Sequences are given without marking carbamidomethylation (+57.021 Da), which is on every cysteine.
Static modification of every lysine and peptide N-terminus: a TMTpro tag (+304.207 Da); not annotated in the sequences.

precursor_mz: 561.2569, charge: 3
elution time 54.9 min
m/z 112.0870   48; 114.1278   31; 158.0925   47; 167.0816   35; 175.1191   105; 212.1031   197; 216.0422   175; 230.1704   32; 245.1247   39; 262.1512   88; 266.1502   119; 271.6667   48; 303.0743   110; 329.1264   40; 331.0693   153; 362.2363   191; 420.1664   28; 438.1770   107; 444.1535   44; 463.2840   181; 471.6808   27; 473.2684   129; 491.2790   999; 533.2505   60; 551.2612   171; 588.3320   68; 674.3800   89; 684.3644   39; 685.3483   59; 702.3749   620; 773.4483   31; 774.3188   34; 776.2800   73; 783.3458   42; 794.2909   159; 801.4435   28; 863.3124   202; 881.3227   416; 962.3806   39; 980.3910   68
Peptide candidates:
1. Y(ph)ESSENEQRR (tentative, 45%)
2. YESS(ph)ENEQRR (doubtful, 30%)
3. YES(ph)SENEQRR (doubtful, 15%)
The doubt is over which residue is modified.
Source protein: Pyrin and HIN domain-containing protein 1 (PYHIN1, Q6K0P9)
Location: 228-237
Observed mass: 1680.749 Da
Peak identities for the leading candidate:
112.0870 immonium R-NH3
158.0925 y1-NH3
175.1191 y1
216.0422 immonium Y(ph)
588.3320 y4
684.3644 y5-H2O
685.3483 y5-NH3
702.3749 y5
962.3806 b5-H2O
980.3910 b5

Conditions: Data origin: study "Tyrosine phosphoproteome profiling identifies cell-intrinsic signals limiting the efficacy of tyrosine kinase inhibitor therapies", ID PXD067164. Source organism: Homo sapiens. Experimental condition: material: cultured cancer cells; medium: RPMI-1640 with 10% FBS; extract: phosphotyrosine peptide immunoprecipitation then Fe-NTA enrichment. The protease used was trypsin. The measurements used Orbitrap Exploris 480 as the mass spectrometer and HCD for fragmentation.